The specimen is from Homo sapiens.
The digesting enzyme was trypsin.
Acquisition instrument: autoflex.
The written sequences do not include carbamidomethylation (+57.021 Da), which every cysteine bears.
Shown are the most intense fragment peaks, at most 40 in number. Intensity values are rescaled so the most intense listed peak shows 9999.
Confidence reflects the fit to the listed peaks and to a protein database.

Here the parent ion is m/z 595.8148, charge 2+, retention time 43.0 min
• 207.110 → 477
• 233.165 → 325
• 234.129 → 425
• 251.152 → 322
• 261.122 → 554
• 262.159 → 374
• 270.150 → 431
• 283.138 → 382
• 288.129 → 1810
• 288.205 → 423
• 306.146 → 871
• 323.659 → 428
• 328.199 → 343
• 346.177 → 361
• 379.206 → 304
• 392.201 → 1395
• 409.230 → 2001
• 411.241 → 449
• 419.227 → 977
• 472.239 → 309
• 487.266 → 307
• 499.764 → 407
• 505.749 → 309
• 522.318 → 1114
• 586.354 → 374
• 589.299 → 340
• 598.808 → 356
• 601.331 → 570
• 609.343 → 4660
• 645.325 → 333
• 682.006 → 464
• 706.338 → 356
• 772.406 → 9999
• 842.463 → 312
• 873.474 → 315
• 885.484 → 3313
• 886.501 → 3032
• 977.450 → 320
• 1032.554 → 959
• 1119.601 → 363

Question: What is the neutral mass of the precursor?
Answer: 1189.615 Da [(m/z − 1.00728) × 2].

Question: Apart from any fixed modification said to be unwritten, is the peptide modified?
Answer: None.

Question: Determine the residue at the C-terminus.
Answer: Arginine, written R.

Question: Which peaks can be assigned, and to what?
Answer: y3 at 409.230 | y4 at 522.318 | y5 at 609.343 | y6 at 772.406 | y7 at 885.484 | y8 at 1032.554 | y9 at 1119.601 | b3 at 306.146 | b4 at 419.227 | y3-NH3 at 392.201 | b3-H2O at 288.129 | b9-H2O²⁺ at 499.764

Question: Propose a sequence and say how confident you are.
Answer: ASFLYSLPHR (confidence 99%)